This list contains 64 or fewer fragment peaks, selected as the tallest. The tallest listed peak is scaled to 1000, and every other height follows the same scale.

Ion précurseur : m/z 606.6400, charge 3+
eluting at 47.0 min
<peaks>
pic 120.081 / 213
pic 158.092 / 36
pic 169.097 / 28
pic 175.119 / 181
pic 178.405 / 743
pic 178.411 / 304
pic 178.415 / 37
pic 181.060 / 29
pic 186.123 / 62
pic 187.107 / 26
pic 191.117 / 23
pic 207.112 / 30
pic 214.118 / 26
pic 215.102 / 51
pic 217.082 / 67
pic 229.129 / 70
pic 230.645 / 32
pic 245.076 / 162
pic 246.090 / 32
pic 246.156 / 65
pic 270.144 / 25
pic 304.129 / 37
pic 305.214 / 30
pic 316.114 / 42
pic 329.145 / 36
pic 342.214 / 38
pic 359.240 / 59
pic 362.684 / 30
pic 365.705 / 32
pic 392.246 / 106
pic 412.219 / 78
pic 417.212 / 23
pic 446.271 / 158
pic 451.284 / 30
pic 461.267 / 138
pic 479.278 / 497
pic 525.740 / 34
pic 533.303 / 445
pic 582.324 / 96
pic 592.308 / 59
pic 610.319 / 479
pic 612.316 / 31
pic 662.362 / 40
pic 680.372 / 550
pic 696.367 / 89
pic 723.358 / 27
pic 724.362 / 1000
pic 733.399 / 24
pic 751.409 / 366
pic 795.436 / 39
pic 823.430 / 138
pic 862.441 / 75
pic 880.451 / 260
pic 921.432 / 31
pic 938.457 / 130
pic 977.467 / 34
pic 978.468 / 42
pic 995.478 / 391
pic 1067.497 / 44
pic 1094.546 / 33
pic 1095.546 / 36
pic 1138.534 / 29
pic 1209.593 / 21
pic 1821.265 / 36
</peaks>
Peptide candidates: {"(tmtpro)-SSMNVDEAFSSLAR": "99%"}
Chemical formula: C70[13C]7H125N19[15N]2O27S; Calculated monoisotopic mass: 1816.8950 Da; Bond coverage: 13 of 13; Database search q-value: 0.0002; Precursor neutral mass: 1816.898 Da; Order not fixed by the main ion series: none
Marked peaks: 120.081 (immonium F) | 158.092 (y1-NH3) | 175.119 (y1) | 186.123 (int NV-CO) | 187.107 (int VD-CO) | 214.118 (int NV) | 215.102 (int VD) | 217.082 (int DE-CO) | 229.129 (y2-NH3) | 245.076 (int DE) | 246.090 (int MN) | 246.156 (y2) | 305.214 (whole tag) | 316.114 (int DEA) | 329.145 (int NVD) | 342.214 (y3-NH3) | 359.240 (y3) | 392.246 (b1) | 446.271 (y4) | 451.284 (a2) | 461.267 (b2-H2O) | 479.278 (b2) | 533.303 (y5) | 582.324 (a3) | 592.308 (b3-H2O) | 610.319 (b3) | 662.362 (y6-H2O) | 680.372 (y6) | 696.367 (a4) | 724.362 (b4) | 733.399 (y7-H2O) | 751.409 (y7) | 795.436 (a5) | 823.430 (b5) | 862.441 (y8-H2O) | 880.451 (y8) | 921.432 (b6-NH3) | 938.457 (b6) | 977.467 (y9-H2O) | 978.468 (y9-H2O isotope) | 995.478 (y9) | 1067.497 (b7) | 1094.546 (y10) | 1095.546 (y10 isotope) | 1138.534 (b8)

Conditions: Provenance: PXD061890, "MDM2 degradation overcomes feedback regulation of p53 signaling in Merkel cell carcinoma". The sample is from Homo sapiens. The proteins had been digested by trypsin. MS2 spectra: HCD, acquired on Orbitrap Fusion Lumos.